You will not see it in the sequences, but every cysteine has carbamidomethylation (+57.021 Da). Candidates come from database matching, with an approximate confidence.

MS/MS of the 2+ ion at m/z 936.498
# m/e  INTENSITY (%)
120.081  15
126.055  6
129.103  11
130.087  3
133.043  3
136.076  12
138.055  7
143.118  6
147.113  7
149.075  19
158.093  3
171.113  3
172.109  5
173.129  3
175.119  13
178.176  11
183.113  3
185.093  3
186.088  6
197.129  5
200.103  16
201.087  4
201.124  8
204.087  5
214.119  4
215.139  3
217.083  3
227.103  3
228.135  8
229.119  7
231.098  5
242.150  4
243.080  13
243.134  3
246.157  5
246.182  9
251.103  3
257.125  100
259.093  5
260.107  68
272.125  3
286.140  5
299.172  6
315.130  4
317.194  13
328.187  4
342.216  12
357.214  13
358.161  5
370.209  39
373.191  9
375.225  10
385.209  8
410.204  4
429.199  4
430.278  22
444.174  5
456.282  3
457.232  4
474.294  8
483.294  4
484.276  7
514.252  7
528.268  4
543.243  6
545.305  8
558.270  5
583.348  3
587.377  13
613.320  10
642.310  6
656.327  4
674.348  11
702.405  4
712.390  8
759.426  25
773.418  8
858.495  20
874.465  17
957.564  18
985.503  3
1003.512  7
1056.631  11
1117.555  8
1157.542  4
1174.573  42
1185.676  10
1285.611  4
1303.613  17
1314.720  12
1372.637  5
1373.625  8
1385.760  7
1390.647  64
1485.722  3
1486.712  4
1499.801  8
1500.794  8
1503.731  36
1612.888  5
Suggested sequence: MQLNAEEVVVGDLVEVK
Estimated confidence: low, 50%
Runners-up: MQINAEEVVVGDLVEVK - low, 50%
I/L variants: identical fragment masses.
Assignments (best match): 147.113 is y1; 246.182 is y2; 375.225 is y3; 474.294 is y4; 587.377 is y5; 702.405 is y6; 759.426 is y7; 858.495 is y8; 957.564 is y9; 1056.631 is y10; 1185.676 is y11; 1314.720 is y12; 1385.760 is y13; 1499.801 is y14; 1612.888 is y15; 260.107 is b2; 373.191 is b3; 558.270 is b5; 1285.611 is b12; 129.103 is y1-H2O; 130.087 is y1-NH3; 357.214 is y3-H2O; 456.282 is y4-H2O; 243.080 is b2-NH3; 272.125 is internal-VGD; 286.140 is internal-GDL; 299.172 is internal-LNA; 315.130 is internal-NAE; 328.187 is internal-EVV; 358.161 is internal-EEV; 385.209 is internal-VGDL; 429.199 is internal-AEEV; 444.174 is internal-NAEE; 457.232 is internal-EEVV; 1500.794 is y14+i

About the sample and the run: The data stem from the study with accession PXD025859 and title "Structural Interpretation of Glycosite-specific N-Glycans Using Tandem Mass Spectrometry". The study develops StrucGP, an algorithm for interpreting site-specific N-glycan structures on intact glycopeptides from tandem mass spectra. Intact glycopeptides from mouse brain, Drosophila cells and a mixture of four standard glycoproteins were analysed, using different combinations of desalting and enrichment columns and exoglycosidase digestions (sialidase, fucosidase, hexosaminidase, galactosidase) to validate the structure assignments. Experimental condition: organism: Mus musculus; material: brain; treatment: sialidase. Digestion protease: trypsin. Data were collected with HCD fragmentation on Orbitrap Fusion Lumos.